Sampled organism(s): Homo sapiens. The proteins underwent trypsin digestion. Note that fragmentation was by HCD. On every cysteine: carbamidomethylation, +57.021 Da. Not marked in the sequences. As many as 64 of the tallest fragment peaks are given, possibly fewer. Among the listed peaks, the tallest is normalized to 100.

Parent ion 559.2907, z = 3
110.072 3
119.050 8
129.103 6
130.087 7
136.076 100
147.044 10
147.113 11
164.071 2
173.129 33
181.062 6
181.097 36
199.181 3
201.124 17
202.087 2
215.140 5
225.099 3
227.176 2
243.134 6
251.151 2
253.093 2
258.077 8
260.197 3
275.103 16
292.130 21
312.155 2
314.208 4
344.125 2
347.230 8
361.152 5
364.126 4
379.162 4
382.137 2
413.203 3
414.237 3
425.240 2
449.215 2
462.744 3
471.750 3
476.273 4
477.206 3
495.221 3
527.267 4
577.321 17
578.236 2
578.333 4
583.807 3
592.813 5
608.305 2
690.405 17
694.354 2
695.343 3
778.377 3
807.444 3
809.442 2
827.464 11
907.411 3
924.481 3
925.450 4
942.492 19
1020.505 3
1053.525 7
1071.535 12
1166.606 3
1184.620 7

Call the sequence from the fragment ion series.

The 3+ precursor ion, m/z 559.2907, has neutral mass 1674.850 Da.

y fragments, read from the C-terminus, starting with one water and one proton (19.018):
y1 147.113: +128.095 = K
y2 260.197: +113.084 = L/I
y3 347.230: +87.033 = S
y4 476.273: +129.043 = E
y5 577.321: +101.048 = T
y6 690.405: +113.084 = L/I
y7 827.464: +137.059 = H
y8 942.492: +115.028 = maybe D
y9 1071.535: +129.043 = E
y10 1184.620: +113.085 = L/I
The gap from the last y ion to the whole peptide (MH+) is 491.24, which corresponds to a gap, not read here

From the N-terminus, the b series, with one proton (1.007) as its origin:
b2 292.130: +291.123 = maybe Q + Y; order not shown
b3 379.162: +87.032 = S

b 379.162 plus y 1184.620 differs from the neutral mass plus two protons by 113.08 = L/I

So far the sequence reads [291.123]SLLE[115.028]HLTESLK, with masses in place of the unread parts. L = Leu or Ile.

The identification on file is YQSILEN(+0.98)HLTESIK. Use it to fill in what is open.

YQ accounts for the 291.123 gap (calc. 291.122).
N(+0.98) accounts for the 115.028 gap (calc. 115.027).
Whole peptide: calculated 1674.846 Da, measured 1674.850.

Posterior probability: 99%
What each peak is:
110.072 → imm. H
129.103 → y1-H2O
130.087 → y1-NH3
136.076 → imm. Y
147.113 → y1
173.129 → internal SI-CO
199.181 → internal IL-CO
201.124 → internal SI
215.140 → internal LT
225.099 → internal N(+0.98)H-CO
227.176 → internal IL
243.134 → internal LE
251.151 → internal HL
253.093 → internal N(+0.98)H
260.197 → y2
275.103 → b2-NH3
292.130 → b2
314.208 → internal SIL
347.230 → y3
361.152 → b3-H2O
364.126 → internal EN(+0.98)H-H2O
379.162 → b3
382.137 → internal EN(+0.98)H
414.237 → y7^2
462.744 → y8-H2O^2
471.750 → y8^2
476.273 → y4
495.221 → internal LEN(+0.98)H
527.267 → y9-H2O^2
577.321 → y5
583.807 → y10-H2O^2
592.813 → y10^2
690.405 → y6
827.464 → y7
924.481 → y8-H2O
942.492 → y8
1053.525 → y9-H2O
1071.535 → y9
1166.606 → y10-H2O
1184.620 → y10